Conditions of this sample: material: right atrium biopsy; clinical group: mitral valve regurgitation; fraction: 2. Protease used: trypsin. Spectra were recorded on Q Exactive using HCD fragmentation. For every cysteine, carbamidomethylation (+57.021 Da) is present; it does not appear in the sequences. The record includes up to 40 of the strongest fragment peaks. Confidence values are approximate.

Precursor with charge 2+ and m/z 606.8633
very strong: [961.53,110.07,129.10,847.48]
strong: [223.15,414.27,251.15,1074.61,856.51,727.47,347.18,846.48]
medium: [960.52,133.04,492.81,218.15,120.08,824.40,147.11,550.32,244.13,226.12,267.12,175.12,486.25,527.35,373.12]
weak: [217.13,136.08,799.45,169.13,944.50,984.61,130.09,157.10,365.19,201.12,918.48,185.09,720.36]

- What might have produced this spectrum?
  * IN[+0.9840]KESLLPVAK (0.99)

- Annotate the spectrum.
  129.10 (y1-H2O) | 414.27 (y4) | 856.51 (y8) | 727.47 (y7) | 492.81 (y9++) | 218.15 (y2) | 147.11 (y1) | 550.32 (y10++) | 486.25 (b4) | 527.35 (y5) | 799.45 (b7) | 984.61 (y9) | 130.09 (y1-NH3) | 201.12 (a2)

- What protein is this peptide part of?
  UTP--glucose-1-phosphate uridylyltransferase (UGP2, Q16851), residues 196 to 206.